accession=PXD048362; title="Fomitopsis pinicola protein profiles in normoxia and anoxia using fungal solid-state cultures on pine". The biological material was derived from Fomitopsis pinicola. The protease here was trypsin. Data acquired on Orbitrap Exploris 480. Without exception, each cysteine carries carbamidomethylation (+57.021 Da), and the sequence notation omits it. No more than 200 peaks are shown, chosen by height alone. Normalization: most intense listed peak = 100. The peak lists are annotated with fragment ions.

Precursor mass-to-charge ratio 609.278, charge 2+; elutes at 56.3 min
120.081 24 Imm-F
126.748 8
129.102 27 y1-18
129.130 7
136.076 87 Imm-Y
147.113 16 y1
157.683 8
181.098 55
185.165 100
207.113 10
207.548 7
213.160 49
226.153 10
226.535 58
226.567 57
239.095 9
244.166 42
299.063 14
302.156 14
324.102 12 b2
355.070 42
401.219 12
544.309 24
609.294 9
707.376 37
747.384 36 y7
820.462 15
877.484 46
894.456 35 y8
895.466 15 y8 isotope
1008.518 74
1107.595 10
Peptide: YCFGVDDTLK
Reliability: 90%
Share of listed intensity explained: 26%
Measured neutral mass: 1216.541 Da